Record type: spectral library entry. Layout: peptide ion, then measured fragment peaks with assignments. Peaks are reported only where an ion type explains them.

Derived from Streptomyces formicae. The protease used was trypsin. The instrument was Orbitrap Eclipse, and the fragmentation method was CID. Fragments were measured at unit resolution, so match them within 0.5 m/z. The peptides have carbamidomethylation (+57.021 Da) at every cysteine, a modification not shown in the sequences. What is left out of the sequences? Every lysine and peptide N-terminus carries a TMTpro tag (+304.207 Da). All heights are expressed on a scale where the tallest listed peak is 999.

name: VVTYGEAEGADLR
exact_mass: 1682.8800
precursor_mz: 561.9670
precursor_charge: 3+
#MZ intensity annotation
175.1 32 y1
288.2 132 y2
366.1 65 y7²⁺
403.2 238 y3
459.1 121 y9²⁺
474.3 224 y4
477.2 672 b6²⁺
503.3 148 b2
512.8 999 b7²⁺
531.3 885 y5
532.3 156 y5+i
540.8 141 y10²⁺
577.3 272 b8²⁺
586.3 181 b3-H2O
604.4 188 b3
605.7 342 b9²⁺
640.9 43 y12²⁺
641.6 364 b10²⁺
660.4 552 y6
661.4 114 y6+i
713.3 35 y7-H2O
731.3 248 y7
732.4 36 y7+i
749.4 105 b4-H2O
767.5 312 b4
768.5 88 b4+i
824.5 75 b5
842.4 34 y8-H2O
860.3 46 y8
917.5 96 y9
918.4 42 y9+i
953.5 220 b6
954.4 59 b6+i
1024.6 44 b7
//
Certainty: 99%

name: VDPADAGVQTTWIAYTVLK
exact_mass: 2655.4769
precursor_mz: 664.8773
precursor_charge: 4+
#MZ intensity annotation
404.3 30 b1
437.3 101 b6²⁺
451.4 654 y1
452.3 116 y1+i
515.2 360 b8²⁺
519.4 79 b2
564.4 999 y2
565.3 252 y2+i
630.3 181 b10²⁺
802.5 43 b5
814.4 104 y11²⁺
873.4 55 b6
892.5 28 y13²⁺
930.4 87 b7
931.5 62 b7+i
1029.6 79 b8
//
Certainty: 99%

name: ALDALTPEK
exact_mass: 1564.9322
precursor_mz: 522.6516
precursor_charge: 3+
#MZ intensity annotation
339.2 999 y3²⁺
389.7 99 y4²⁺
394.8 84 b5²⁺
445.3 551 b6²⁺
451.3 158 y1
452.3 23 y1+i
484.8 89 b7-H2O²⁺
516.7 567 prec-H2O³⁺
580.4 44 y2
675.4 31 b4
677.4 369 y3
678.4 87 y3+i
788.4 79 b5
789.4 13 b5+i
889.6 354 b6
890.5 98 b6+i
//
Certainty: 99%